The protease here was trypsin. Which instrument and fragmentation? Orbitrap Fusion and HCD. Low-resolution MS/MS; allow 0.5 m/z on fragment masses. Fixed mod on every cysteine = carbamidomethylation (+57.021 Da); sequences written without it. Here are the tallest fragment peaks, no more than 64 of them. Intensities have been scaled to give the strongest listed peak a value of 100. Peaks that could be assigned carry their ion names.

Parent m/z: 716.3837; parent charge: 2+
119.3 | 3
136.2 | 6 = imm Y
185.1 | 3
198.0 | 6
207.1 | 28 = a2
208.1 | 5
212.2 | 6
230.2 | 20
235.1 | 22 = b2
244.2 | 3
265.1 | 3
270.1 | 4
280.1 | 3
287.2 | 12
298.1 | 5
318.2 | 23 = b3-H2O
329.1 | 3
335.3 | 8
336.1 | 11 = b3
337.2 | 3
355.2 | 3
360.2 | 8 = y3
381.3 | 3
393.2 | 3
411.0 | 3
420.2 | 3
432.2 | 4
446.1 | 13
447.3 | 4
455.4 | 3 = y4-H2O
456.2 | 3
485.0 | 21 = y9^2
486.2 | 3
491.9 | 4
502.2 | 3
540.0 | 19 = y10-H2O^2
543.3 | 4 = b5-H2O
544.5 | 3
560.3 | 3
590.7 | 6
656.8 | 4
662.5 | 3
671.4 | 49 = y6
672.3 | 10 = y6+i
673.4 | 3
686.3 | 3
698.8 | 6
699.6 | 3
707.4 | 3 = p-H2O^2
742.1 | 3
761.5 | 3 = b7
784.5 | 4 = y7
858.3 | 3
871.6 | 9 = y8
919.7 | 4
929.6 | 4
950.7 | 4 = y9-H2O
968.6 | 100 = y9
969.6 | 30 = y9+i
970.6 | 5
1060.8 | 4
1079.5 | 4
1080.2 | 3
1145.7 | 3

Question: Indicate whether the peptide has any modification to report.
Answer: None.

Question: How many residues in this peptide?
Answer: Residues: 13.

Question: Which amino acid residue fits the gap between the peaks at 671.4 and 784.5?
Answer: The two peaks differ by 113.1; this matches leucine or isoleucine (L/I), residue mass 113.1.

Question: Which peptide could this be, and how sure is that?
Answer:
- AYTQPSLPTIANR, 99%

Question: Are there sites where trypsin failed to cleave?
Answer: Zero missed sites.

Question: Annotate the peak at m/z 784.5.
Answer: m/z 784.5: y7, the last 7 residues (LPTIANR), charge 1+.

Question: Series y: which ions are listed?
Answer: y3, y6, y7, y8 and y9.

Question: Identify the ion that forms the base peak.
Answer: m/z 968.6 is labelled y9, which refers to the last 9 residues (PSLPTIANR), charge 1+.